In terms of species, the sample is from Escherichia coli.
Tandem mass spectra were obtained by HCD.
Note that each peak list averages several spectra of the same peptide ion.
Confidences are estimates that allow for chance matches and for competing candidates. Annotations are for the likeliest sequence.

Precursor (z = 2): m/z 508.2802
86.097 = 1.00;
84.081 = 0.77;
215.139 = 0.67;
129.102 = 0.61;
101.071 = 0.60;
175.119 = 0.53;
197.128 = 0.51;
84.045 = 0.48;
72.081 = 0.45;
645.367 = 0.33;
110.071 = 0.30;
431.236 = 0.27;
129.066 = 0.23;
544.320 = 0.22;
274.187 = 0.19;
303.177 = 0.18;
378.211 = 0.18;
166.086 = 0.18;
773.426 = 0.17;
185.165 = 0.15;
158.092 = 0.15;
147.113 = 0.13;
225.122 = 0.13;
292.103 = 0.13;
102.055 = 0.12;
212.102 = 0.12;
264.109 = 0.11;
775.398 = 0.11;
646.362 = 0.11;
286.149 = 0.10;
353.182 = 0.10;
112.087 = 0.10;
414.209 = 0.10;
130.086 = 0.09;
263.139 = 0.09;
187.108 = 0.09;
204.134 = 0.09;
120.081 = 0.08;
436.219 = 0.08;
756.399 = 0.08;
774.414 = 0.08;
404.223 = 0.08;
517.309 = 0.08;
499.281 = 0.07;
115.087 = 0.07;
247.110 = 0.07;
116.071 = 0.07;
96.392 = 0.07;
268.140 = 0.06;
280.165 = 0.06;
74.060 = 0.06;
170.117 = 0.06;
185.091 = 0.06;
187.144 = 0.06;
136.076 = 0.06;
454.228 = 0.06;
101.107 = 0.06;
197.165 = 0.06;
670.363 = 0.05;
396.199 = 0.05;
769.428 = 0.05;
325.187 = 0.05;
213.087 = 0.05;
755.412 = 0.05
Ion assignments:
imm. L/I 86.097
a2 215.139
imm. Q 101.071
y1 175.119
imm. E-H2O 84.045
y5 645.367
y3 431.236
y4 544.320
y2 303.177
y6-H2O++ 378.211
y6 773.426
y1-NH3 158.092
b2-H2O 225.122
a1 102.055
y5 13C 646.362
y2-NH3 286.149
b3-H2O 353.182
imm. R-NH3 112.087
y3-NH3 414.209
y6-NH3 756.399
imm. T 74.060
b4-H2O 454.228
y6-H2O 755.412
Best candidate: EIQTLQQR (confidence 99%)
Modifications: none; Chemical formula: C42H74N14O15; Calculated mass: 1014.5458 Da